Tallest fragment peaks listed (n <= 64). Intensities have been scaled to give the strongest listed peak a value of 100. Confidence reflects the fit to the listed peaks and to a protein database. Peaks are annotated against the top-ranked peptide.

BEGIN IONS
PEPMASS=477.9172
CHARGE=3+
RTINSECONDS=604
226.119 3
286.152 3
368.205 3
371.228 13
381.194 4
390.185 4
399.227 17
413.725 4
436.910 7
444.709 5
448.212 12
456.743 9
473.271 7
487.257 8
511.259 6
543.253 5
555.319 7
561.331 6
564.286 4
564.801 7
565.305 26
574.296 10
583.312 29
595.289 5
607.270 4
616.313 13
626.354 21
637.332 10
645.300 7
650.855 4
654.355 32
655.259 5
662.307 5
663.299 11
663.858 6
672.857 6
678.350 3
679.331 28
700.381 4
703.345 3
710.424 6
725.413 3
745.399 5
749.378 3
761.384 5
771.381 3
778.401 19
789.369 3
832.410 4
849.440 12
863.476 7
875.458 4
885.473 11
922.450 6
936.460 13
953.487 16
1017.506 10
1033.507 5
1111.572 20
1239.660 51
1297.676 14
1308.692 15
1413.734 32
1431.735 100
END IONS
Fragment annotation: 286.15 [b2] | 368.21 [b7-H2O++] | 371.23 [a3] | 381.19 [y7-NH3++] | 399.23 [b3] | 487.26 [int. SRDK] | 555.32 [a5] | 564.80 [y11-H2O++] | 565.31 [b5-H2O] | 574.30 [y5-H2O] | 583.31 [b5] | 626.35 [a6] | 637.33 [b6-NH3] | 654.36 [b6] | 662.31 [y6-NH3] | 663.86 [b12++] | 679.33 [y6] | 761.38 [y7-NH3] | 778.40 [y7] | 832.41 [y8-NH3] | 849.44 [y8] | 936.46 [y9] | 1033.51 [y10] | 1111.57 [b10] | 1239.66 [b11] | 1308.69 [b12-H2O] | 1431.74 [parent]
Candidates, best first: {"RELPSAVSRDKSS": "99%"}
Mods: none | Theoretical neutral mass: 1430.7478 Da | Bond coverage: 9 of 12 | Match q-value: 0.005 | Measured neutral mass: 1430.730 Da | Order not shown by the fragments: R1-E2, S8-D10

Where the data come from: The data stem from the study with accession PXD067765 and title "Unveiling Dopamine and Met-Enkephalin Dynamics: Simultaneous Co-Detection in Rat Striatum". This sample is of Rattus norvegicus origin. Sample details: material: striatal slice releasate; extract: C18 microbead capture. Digestion: none; peptides measured without protease treatment. Acquired on timsTOF Pro 2.